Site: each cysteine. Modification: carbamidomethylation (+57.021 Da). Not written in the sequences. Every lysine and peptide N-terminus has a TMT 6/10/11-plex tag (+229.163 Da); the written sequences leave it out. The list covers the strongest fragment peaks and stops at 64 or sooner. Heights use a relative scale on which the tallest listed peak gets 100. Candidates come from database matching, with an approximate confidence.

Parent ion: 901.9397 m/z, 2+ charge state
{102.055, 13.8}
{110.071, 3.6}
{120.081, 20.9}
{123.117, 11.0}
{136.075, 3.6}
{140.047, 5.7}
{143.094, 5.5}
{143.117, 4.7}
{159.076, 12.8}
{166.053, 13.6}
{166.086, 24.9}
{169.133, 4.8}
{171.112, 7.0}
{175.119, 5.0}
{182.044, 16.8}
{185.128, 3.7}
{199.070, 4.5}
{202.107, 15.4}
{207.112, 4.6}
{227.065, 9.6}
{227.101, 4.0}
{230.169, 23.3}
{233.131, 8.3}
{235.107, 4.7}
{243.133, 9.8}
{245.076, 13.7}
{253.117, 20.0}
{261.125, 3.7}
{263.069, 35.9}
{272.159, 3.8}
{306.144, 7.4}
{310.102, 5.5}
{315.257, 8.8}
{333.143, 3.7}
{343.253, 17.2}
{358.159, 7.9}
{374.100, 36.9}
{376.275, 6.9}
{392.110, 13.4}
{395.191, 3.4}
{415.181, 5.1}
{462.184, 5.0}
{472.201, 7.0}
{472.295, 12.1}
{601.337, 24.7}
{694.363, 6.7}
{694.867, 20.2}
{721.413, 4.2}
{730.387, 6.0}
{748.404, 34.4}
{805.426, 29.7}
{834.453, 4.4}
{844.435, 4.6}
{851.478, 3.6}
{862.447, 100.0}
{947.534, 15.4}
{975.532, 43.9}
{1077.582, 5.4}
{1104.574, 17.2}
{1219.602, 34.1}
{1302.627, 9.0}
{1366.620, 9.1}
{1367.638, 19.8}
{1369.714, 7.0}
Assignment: IEEFGGLEDM[Oxidation]IASF (secure, 99%)
Mods: oxidation on M10
Formula: C78[13C]4H124N15[15N]O27S
Calculated mass: 1801.8647 Da
Precursor mass error: +0.1 ppm
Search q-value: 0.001
Source protein: C2 domain-containing protein (NEMVEDRAFT_v1g98802, A7RZG6)
Location: 1288-1301
Species: Nematostella vectensis
Measured neutral mass: 1801.865 Da
Order not shown by the fragments: M10-A12
Peak assignments: 166.086 (y(1)), 253.117 (y(2)), 343.253 (b(1)), 472.295 (b(2)), 601.337 (b(3)), 748.404 (b(4)), 805.426 (b(5)), 862.447 (b(6)), 975.532 (b(7)), 1104.574 (b(8)), 1219.602 (b(9)), 235.107 (y(2)-H2O), 306.144 (y(3)-H2O), 844.435 (b(6)-H2O), 315.257 (a(1)), 834.453 (a(6)), 947.534 (a(7)), 143.117 (GL-CO internal), 159.076 (AS internal), 171.112 (GL internal), 185.128 (IA internal), 227.065 (ED-H2O internal), 233.131 (M[Oxidation]I-CO internal), 243.133 (LE internal), 245.076 (ED internal), 261.125 (M[Oxidation]I internal), 263.069 (DM[Oxidation] internal), 272.159 (IAS internal), 358.159 (LED internal), 374.100 (EDM[Oxidation]-H2O internal), 392.110 (EDM[Oxidation] internal), 415.181 (GLED internal), 102.055 (imm(E)), 120.081 (imm(F)), 230.169 (whole tag)

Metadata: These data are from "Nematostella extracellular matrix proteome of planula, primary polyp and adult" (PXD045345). Sample from Nematostella vectensis. Conditions of this sample: material: decellularized mesoglea (extracellular matrix). Proteins were proteolysed with trypsin. MS instrument: Q Exactive.